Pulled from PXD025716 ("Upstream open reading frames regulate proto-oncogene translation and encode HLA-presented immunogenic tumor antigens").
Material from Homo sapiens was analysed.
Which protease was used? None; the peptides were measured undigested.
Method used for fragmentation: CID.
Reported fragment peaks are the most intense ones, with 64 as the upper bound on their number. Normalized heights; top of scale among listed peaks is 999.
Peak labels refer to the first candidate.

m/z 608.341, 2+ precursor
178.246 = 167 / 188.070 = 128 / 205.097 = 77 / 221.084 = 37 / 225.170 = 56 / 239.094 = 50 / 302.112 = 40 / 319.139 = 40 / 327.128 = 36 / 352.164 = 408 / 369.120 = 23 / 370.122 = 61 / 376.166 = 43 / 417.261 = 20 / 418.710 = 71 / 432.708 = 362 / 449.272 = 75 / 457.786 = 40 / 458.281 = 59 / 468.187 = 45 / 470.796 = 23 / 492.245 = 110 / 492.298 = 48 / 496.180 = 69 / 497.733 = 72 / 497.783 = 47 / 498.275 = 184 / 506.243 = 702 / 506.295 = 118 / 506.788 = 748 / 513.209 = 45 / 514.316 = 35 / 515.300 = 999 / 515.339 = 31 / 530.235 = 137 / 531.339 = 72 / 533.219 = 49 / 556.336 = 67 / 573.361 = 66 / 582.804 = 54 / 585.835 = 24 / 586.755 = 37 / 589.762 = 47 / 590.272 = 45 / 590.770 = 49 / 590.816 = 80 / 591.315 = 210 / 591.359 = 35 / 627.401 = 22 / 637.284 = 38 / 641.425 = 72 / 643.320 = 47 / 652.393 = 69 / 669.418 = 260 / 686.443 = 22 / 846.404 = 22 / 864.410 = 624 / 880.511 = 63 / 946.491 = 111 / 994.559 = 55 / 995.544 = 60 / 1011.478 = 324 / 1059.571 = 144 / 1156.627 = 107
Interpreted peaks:
205.097,y(1)
302.112,y(2)-NH3
319.139,y(2)
417.261,b(3)
449.272,b(7)^2
497.783,b(8)-NH3^2
506.295,b(8)^2
513.209,y(4)-NH3
530.235,y(4)
556.336,b(4)-NH3
573.361,b(4)
643.320,y(5)
669.418,b(5)-NH3
686.443,b(5)
880.511,b(7)-NH3
946.491,y(7)
994.559,b(8)-NH3
1059.571,y(8)
Peptide: RIFRLPNNW, probability 0.99
Calculated monoisotopic mass: 1214.6673 Da; Share of listed intensity explained: 18%; Bond coverage: 7 of 8; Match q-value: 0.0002; Species: Homo sapiens